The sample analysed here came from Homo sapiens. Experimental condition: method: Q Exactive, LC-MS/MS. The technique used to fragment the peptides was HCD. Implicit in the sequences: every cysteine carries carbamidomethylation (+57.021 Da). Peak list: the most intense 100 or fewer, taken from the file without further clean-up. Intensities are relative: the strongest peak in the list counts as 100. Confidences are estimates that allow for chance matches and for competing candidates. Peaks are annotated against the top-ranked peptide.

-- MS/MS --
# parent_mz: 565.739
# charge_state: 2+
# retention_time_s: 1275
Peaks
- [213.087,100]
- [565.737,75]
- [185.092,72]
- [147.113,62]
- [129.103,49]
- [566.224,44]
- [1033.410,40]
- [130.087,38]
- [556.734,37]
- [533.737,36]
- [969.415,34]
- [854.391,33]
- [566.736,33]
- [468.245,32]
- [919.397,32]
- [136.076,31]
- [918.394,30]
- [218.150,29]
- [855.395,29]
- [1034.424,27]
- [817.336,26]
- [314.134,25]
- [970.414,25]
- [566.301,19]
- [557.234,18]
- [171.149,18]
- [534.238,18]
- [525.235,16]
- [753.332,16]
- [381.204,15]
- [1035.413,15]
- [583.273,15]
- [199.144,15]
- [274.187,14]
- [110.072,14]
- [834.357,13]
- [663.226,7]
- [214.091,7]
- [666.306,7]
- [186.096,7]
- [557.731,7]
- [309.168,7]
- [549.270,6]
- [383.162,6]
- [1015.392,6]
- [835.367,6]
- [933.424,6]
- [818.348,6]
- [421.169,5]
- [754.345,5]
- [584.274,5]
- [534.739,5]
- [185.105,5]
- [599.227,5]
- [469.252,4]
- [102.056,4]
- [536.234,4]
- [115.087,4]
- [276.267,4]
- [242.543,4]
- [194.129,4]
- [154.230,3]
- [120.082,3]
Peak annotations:
147.113  y1
218.150  y2
468.245  y4
583.273  y5
817.336  y7
918.394  y8
1033.410  y9
213.087  b2
314.134  b3
663.226  b6
129.103  y1-H2O
130.087  y1-NH3
666.306  y6-CH4SO
854.391  y8-CH4SO
969.415  y9-CH4SO
1015.392  y9-H2O
383.162  b4-H2O
599.227  b6-CH4SO
185.092  a2
533.737  precursor-CH4SO(2+)
556.734  precursor-H2O(2+)
565.737  precursor(2+)
136.076  immonium Y
186.096  a2+i
214.091  b2+i
469.252  y4+i
534.238  precursor-CH4SO(2+)+i
534.739  precursor-CH4SO(2+)+2i
557.234  precursor-H2O(2+)+i
557.731  precursor-H2O(2+)+2i
584.274  y5+i
855.395  y8-CH4SO+i
919.397  y8+i
970.414  y9-CH4SO+i
Assignment: PDTSM[Oxidation]DSYAK (0.99)
Intensity explained: 74%
Bonds covered: 7 of 9
Protein: Carnitine O-palmitoyltransferase 1, liver isoform (CPT1A, P50416)
Organism: Homo sapiens